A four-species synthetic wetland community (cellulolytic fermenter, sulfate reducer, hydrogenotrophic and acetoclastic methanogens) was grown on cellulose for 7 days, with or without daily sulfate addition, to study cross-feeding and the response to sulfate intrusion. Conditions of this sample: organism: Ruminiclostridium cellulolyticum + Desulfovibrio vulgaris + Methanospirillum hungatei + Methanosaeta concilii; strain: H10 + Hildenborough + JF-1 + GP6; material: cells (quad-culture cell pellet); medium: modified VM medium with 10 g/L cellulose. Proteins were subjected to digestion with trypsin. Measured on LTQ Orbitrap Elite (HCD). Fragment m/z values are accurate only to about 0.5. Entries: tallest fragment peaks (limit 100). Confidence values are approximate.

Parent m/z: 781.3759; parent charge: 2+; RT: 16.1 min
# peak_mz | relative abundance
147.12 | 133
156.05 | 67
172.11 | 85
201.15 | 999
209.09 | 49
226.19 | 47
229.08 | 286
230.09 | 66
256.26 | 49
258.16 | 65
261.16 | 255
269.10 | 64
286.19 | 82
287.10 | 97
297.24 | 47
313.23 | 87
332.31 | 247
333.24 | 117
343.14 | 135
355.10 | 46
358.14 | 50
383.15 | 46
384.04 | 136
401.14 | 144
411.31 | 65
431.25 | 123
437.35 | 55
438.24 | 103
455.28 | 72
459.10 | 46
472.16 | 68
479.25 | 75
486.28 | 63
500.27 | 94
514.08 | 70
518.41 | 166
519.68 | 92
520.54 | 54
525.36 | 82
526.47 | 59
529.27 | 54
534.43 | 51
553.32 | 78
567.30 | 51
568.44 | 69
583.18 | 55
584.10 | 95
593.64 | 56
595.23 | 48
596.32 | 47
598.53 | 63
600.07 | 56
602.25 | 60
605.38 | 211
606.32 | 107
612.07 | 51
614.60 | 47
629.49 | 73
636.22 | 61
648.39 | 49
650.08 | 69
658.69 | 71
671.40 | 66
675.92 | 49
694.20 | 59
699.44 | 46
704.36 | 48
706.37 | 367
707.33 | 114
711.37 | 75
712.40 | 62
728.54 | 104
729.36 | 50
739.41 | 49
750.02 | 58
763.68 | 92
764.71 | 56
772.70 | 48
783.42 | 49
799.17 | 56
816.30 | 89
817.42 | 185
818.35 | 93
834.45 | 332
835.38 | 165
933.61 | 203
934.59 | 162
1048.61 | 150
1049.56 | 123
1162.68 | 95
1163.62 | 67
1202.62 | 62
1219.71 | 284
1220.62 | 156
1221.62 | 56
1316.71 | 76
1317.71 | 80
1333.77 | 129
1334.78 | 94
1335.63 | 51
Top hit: DINGNDVQTSSVANK
How sure: very strong
Alternatives: none in contention
Modifications: none
Elemental formula: C62H104N20O27
Calculated monoisotopic mass: 1560.7380 Da
Error: -0.5 ppm
Explained intensity: 54%
Cleavages seen: 13 of 14
Species: Ruminiclostridium cellulolyticum
Precursor neutral mass: 1560.737 Da
Peak annotations: 201.15 a(2), 706.37 y(7), 834.45 y(8), 229.08 b(2), 1219.71 y(12), 261.16 y(2), 332.31 y(3), 605.38 y(6), 933.61 y(9), 817.42 y(8)-17, 518.41 y(5), 835.38 y(8) isotope, 1220.62 y(12) isotope, 1048.61 y(10), 343.14 b(3), 147.12 y(1), 1333.77 y(13), 431.25 y(4), 1049.56 y(10) isotope, 707.33 y(7) isotope, 606.32 y(6) isotope, 1162.68 y(11), 1334.78 y(13) isotope, 500.27 y(5)-18, 818.35 y(8)-17 isotope, 1316.71 y(13)-17, 711.37 b(7)-17, 1163.62 y(11) isotope, 486.28 a(5), 383.15 b(4)-17